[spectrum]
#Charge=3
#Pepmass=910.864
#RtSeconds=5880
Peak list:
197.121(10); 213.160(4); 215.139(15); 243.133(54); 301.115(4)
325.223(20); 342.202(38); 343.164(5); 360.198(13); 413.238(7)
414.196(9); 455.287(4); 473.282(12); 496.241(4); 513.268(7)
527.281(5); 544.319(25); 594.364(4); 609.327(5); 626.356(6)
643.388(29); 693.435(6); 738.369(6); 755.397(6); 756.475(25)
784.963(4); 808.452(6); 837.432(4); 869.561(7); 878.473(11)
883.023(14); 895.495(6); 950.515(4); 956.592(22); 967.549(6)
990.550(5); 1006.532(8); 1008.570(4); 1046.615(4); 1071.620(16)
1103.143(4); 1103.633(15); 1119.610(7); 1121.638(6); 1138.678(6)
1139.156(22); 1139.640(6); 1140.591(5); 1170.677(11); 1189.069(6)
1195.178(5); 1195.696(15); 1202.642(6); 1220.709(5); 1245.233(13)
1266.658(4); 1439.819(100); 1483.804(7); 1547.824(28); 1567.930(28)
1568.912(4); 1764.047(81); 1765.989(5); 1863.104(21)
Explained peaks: [(360.198, "y3+"), (473.282, "y4+"), (544.319, "y5+"), (643.388, "y6+"), (756.475, "y7+"), (869.561, "y8+"), (956.592, "y9+"), (1071.620, "y10+"), (1170.677, "y11+"), (1439.819, "y14+"), (1567.930, "y15+"), (1764.047, "y17+"), (1863.104, "y18+"), (1103.143, "y21++"), (1195.178, "y23++"), (243.133, "b2+"), (342.202, "b3+"), (455.287, "b4+"), (755.397, "b7+"), (967.549, "b9+"), (626.356, "y6-NH3+"), (738.369, "b7-NH3+"), (950.515, "b9-NH3+"), (215.139, "a2+"), (213.160, "internal-VI"), (301.115, "internal-AND"), (325.223, "internal-PVK"), (413.238, "internal-EVIA"), (414.196, "internal-IAND"), (594.364, "internal-PVKPTA")]
Proposed peptide: IEVIANDLVPVKPTAVDSLLVAIGQR
P(correct): 99%
Also possible: none
Molecular formula: C123H212N32O37
Monoisotopic mass: 2729.5691 Da
Share of listed intensity explained: 69%
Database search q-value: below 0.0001
From protein: Multicopper oxidase (SMACR_09228, A0A8S8ZGI2)
Residues: 342-367
Order taken from the database: I1-E2, N6-D7, P10-V11, P13-A15, G24-R26

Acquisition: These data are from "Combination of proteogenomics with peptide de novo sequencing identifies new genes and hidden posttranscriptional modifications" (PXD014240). The biological source of the sample is Sordaria macrospora. Recorded for this sample: strain: R19027 (wild type); genotype: wild type; genome: PRJNA391581; material: mycelium; time: 7 days; medium: BMM liquid medium; method: trypsin digestion, pH 8. Proteins were subjected to digestion with trypsin.